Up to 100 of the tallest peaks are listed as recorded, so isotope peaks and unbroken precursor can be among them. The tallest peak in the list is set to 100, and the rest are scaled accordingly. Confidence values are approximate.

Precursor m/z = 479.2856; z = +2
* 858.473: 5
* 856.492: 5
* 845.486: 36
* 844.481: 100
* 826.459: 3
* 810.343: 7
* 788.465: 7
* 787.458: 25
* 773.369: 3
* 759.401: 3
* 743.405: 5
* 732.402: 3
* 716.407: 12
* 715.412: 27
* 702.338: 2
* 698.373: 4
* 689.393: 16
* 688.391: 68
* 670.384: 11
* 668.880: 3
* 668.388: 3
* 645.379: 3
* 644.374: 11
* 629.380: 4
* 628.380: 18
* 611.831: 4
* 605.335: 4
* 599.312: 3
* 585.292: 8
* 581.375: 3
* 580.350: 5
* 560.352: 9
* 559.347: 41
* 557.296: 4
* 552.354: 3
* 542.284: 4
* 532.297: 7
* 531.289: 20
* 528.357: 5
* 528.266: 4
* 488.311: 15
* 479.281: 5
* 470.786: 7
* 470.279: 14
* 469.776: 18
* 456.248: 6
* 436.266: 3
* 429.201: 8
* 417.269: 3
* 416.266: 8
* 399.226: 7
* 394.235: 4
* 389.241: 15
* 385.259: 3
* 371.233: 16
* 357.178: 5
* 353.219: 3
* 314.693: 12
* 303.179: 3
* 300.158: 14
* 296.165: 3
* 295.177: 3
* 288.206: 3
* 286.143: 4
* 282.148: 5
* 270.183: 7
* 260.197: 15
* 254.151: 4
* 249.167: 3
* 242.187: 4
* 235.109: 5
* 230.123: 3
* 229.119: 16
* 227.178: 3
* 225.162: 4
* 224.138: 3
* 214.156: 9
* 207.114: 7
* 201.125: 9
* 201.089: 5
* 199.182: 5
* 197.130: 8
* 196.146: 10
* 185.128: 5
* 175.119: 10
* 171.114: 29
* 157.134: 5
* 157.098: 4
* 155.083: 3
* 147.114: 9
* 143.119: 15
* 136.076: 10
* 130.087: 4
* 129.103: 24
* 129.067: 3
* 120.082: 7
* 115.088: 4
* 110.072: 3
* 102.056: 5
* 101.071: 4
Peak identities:
ion	m/z
y1	147.114
y2	260.197
y3	389.241
y4	488.311
y5	559.347
y6	688.391
y7	787.458
y7^2	394.235
y8	844.481
b2	171.114
b3	270.183
b4	399.226
b7	698.373
y1-H2O	129.103
y1-NH3	130.087
y3-H2O	371.233
y6-H2O	670.384
a2	143.119
a3	242.187
internal GV	157.098
internal EA	201.089
internal VE-CO	201.125
internal VE	229.119
internal VEA-H2O	282.148
internal GVE	286.143
internal VEA	300.158
internal GVEA	357.178
internal EAVE	429.201
E immonium	102.056
internal VE isotope	230.123
y5 isotope	560.352
y6 isotope	689.393
y7 isotope	788.465
y8 isotope	845.486
Interpretation: LGVEAVELK (high)
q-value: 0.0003
Measured neutral mass: 956.557 Da
Order taken from the database: none

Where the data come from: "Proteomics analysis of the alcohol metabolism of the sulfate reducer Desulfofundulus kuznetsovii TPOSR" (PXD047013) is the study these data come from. Source organism: Desulfofundulus sp. TPOSR. Experimental condition: strain: TPOSR (DSM 110707); genome: GCF_011393055.1; material: cells; treatment: lactate (20 mM) as electron donor; time: mid-exponential phase. The proteins underwent trypsin digestion. The mass spectrometer used was Orbitrap Exploris 480, with HCD as the fragmentation method.